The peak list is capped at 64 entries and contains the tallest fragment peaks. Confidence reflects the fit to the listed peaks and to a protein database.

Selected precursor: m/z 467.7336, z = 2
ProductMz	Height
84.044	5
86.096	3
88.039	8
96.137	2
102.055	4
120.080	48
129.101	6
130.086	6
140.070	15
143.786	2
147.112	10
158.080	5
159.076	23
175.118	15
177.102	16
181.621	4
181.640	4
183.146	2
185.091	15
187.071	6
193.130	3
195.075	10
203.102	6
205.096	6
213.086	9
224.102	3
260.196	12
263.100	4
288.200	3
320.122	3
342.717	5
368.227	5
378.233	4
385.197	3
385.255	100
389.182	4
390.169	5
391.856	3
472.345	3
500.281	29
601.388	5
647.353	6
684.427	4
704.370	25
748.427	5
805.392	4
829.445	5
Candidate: ETGFDPIR
Reliability: confident, 99%
Mods: none
Elemental formula: C41H63N11O14
Monoisotopic mass: 933.4556 Da
Error: -3.2 ppm
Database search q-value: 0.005
Ion assignments: 175.12 = y1 +R, 288.20 = y2 +I, 385.26 = y3 +P, 500.28 = y4 +D, 647.35 = y5 +F, 704.37 = y6 +G, 368.23 = y3-NH3, 213.09 = b2-H2O, 102.06 = a1, 203.10 = a2, 159.08 = internal TG, 177.10 = internal GF-CO, 205.10 = internal GF, 263.10 = internal FD, 320.12 = internal GFD, 84.04 = imm. E-H2O, 86.10 = imm. L/I, 88.04 = imm. D, 120.08 = imm. F

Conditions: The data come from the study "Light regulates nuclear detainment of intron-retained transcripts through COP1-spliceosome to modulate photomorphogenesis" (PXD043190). Sampled organism(s): Arabidopsis thaliana. Sample conditions: genotype: DCS2 overexpression (YFP tag); treatment: immunoprecipitation bait DCS2 (YFP tag). Protein digestion was performed with trypsin. Instrument and fragmentation method: Orbitrap Fusion, HCD.